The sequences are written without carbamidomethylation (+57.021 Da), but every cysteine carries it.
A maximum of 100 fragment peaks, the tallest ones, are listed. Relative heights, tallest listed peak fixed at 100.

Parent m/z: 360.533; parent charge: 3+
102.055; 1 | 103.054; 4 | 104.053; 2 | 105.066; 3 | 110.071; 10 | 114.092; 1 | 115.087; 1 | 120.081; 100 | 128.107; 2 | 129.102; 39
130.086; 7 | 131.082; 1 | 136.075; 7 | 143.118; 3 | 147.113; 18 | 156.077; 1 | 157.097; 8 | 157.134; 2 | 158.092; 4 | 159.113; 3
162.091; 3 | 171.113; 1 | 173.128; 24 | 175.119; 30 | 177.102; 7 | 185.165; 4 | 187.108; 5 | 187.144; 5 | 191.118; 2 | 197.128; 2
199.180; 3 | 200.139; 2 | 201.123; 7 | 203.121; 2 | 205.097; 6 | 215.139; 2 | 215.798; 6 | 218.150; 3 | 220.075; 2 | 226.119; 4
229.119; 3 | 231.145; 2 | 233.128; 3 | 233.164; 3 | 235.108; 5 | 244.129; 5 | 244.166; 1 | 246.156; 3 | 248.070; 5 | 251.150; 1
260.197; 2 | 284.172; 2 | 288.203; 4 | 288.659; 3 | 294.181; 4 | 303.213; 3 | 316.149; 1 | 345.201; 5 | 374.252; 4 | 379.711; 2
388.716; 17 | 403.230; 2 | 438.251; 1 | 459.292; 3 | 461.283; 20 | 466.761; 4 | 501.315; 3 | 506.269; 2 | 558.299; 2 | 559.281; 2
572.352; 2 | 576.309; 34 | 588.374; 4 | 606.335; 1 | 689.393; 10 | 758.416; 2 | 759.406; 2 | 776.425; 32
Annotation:
y1 175.119
y2 303.213
y3 374.252
y4 461.283
y4++ 231.145
y5 576.309
y5++ 288.659
y6 689.393
y6++ 345.201
y7 776.425
y7++ 388.716
y8++ 438.251
y9++ 466.761
b2 205.097
y1-NH3 158.092
y5-H2O 558.299
y5-NH3 559.281
y7-H2O 758.416
y7-H2O++ 379.711
a2 177.102
int(GV-CO) 129.102
int(GV) 157.097
int(VS-CO) 159.113
int(SL-CO) 173.128
int(VS) 187.108
int(AK) 200.139
int(SL) 201.123
int(GVS-H2O) 226.119
int(LD) 229.119
int(GVS) 244.129
int(SLD) 316.149
immonium F 120.081
Candidate sequences:
1) FGVSLDSAKR [almost certain, 99%]
Chemical formula: C47H78N14O15; Monoisotopic mass: 1078.5771 Da; Explained intensity: 72%; Residues the ladder does not order: none

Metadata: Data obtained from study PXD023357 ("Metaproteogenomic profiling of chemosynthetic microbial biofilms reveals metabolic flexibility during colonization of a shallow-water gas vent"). Sample details: organism: microbial mat metagenome (Epsilon- and Gammaproteobacteria); material: filamentous microbial biofilm; setting: shallow-water marine gas vent, about 3 m depth; extract: total protein, Laemmli buffer and urea, in-gel trypsin digest; method: label-free nanoLC-MS/MS, C18, Q Exactive HF, data-dependent acquisition. The peptides come from proteins digested with trypsin.